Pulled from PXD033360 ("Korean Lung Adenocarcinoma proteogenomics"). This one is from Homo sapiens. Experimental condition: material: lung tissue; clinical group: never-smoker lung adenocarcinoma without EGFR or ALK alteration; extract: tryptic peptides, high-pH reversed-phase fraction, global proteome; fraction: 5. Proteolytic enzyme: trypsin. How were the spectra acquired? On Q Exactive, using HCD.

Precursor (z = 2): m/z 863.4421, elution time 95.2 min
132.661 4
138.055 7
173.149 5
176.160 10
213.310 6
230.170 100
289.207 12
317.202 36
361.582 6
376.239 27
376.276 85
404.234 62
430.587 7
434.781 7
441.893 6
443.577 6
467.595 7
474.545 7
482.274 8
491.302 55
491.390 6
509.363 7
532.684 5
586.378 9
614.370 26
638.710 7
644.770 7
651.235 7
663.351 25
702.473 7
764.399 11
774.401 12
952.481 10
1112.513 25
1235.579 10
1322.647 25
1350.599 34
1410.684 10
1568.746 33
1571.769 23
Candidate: [TMT6plex]-SSPIC[Carbamidomethyl]STTGDDK[TMT6plex] [very high, 99%]
Modifications: a TMT 6/10/11-plex tag on the N-terminus, carbamidomethylation on C5 and a TMT 6/10/11-plex tag on K12
Formula: C65[13C]8H122N16[15N]2O27S
Theoretical neutral mass: 1724.8657 Da
Explained intensity: 74%
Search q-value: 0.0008
Species: Homo sapiens
Measured neutral mass: 1724.870 Da
Labelled peaks:
230.170: whole tag
289.207: a1
317.202: b1
376.239: a2
376.276: y1
404.234: b2
491.302: y2
586.378: a4
614.370: b4
663.351: y4
764.399: y5
774.401: b5
952.481: y7
1112.513: y8
1235.579: b10
1322.647: y10
1350.599: b11